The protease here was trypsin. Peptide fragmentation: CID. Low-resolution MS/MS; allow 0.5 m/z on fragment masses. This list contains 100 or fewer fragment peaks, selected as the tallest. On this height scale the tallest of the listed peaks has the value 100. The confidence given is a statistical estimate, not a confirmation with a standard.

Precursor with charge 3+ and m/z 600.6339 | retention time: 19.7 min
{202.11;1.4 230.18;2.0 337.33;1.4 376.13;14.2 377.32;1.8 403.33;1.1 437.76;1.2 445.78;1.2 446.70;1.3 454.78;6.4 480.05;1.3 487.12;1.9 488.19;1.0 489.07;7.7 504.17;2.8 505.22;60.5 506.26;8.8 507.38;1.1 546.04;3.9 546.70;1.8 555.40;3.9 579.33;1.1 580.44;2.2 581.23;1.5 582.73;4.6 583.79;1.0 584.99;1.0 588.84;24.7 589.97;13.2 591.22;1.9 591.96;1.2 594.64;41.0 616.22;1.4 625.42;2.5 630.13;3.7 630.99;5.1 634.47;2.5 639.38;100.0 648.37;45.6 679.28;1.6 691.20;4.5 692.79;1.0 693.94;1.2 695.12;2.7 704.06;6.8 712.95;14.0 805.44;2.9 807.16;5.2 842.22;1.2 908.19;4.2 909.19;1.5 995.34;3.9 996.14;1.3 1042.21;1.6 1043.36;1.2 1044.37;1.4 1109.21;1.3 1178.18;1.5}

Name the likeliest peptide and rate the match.
- [+229.1629]-DSSC[+57.0215]QTSNSVEK[+229.1629] (confidence 99%)

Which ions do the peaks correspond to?
376.13 y1, 377.32 y1 M+1, 454.78 b6^2+, 505.22 y2, 506.26 y2 M+1, 546.04 b8-H2O^2+, 555.40 b8^2+, 594.64 prec-H2O^3+, 639.38 b10-H2O^2+, 648.37 b10^2+, 691.20 y4, 712.95 b11^2+, 805.44 y5, 807.16 b5, 908.19 b6, 909.19 b6 M+1, 995.34 b7

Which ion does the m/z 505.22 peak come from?
Ion: y2. m/z: 505.22. Corresponds to the last 2 residues (EK), charge 1+.